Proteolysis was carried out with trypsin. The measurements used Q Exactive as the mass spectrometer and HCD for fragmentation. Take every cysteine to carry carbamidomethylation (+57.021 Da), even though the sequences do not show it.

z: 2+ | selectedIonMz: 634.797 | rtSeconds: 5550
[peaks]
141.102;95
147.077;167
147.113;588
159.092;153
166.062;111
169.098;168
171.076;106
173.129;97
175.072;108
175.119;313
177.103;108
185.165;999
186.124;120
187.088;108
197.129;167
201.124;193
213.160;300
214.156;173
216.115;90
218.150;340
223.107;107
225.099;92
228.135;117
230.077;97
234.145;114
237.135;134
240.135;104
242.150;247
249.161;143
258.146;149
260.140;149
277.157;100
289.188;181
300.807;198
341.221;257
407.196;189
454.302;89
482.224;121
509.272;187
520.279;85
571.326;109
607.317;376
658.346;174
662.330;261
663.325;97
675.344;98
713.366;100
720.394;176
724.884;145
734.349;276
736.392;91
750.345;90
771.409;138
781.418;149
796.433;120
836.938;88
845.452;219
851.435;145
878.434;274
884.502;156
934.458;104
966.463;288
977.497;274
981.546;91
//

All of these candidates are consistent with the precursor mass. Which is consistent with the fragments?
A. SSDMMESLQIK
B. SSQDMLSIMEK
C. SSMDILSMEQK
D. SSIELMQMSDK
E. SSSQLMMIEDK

Candidate B, SSQDMLSIMEK.

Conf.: very strong
Assigned peaks:
147.077	a2
147.113	y1
175.072	b2
258.146	y2-H2O
407.196	y3
520.279	y4
607.317	y5
720.394	y6
851.435	y7
966.463	y8